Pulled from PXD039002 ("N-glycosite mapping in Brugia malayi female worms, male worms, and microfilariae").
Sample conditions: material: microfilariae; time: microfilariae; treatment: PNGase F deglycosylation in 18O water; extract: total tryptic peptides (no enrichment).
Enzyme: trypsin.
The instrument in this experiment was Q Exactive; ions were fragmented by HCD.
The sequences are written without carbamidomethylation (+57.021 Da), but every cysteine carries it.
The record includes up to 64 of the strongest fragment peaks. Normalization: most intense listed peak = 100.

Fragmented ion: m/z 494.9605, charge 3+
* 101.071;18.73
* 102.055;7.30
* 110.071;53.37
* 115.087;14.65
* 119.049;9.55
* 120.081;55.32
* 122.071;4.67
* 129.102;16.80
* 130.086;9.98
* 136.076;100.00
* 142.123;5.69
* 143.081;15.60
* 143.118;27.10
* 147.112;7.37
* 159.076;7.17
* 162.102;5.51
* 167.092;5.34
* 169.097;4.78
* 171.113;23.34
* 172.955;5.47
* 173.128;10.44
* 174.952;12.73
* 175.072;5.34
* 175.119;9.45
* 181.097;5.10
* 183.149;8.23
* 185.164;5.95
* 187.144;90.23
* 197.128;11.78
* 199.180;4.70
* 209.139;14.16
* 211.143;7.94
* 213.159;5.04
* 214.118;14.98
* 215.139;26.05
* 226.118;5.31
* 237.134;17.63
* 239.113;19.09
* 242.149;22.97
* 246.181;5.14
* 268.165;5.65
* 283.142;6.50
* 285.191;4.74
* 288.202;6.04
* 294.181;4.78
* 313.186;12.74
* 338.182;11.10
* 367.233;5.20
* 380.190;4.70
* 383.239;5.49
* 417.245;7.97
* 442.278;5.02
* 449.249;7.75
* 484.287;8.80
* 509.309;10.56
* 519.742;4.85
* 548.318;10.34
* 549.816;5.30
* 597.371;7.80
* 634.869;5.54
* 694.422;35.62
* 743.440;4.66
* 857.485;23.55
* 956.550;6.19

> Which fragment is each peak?
ion	m/z
y1	147.112
y2	246.181
y3	383.239
y4	484.287
y5	597.371
y6	694.422
y7	857.485
y8	956.550
y10++	549.816
y12++	634.869
b2	215.139
y1-H2O	129.102
y1-NH3	130.086
b2-H2O	197.128
b4-H2O	367.233
b6-H2O	509.309
a2	187.144
int. AA-CO	115.087
int. AA	143.081
int. VA-CO	143.118
int. VA	171.113
int. PL-CO	183.149
int. LV-CO	185.164
int. HV-CO	209.139
int. PL	211.143
int. LV	213.159
int. AAA	214.118
int. HV	237.134
int. TH	239.113
int. VAA	242.149
int. VAAA	313.186
int. THV	338.182
int. PLTH	449.249
int. PLTHV	548.318
H immonium	110.071
Y immonium	136.076

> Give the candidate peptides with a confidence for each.
* TLVAAAVYPLTHVK: 99%

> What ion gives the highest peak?
The annotation at m/z 136.076 is Y immonium, which stands for the immonium ion of tyrosine.

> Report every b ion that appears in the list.
b2.

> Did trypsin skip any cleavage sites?
The peptide contains none.